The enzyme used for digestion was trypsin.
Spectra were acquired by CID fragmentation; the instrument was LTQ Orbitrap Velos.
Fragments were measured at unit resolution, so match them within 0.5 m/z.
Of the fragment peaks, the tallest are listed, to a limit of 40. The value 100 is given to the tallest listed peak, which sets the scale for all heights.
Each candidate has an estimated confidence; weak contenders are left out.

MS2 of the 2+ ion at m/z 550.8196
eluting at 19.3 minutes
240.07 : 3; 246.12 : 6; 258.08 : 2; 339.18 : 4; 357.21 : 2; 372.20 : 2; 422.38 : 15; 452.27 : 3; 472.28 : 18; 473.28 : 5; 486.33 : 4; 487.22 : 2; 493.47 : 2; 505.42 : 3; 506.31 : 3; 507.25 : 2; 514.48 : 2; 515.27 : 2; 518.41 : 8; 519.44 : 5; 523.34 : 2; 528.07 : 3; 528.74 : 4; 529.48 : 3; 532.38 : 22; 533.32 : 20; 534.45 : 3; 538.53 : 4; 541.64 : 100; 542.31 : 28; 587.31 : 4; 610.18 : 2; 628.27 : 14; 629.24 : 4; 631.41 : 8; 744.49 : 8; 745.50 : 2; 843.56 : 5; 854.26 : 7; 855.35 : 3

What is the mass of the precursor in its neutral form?
M = (m/z − 1.00728) × 2 = 1099.625 Da.

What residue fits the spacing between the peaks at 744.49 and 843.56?
They sit 99.07 apart, and that matches valine (V) (residue mass 99.07).

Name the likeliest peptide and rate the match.
EQVIIENKK - 99%

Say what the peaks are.
518.41 = y_4, 631.41 = y_5, 744.49 = y_6, 843.56 = y_7, 422.38 = y_7++, 486.33 = y_8++, 357.21 = b_3, 372.20 = y_3-NH3, 240.07 = b_2-H2O, 339.18 = b_3-H2O, 452.27 = b_4-H2O, 541.64 = precursor-H2O++, 745.50 = y_6 isotope

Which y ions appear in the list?
y4, y5, y6, y7 and y8.

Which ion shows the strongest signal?
The ion observed at m/z 541.64 is precursor-H2O++. It represents the whole peptide after loss of water.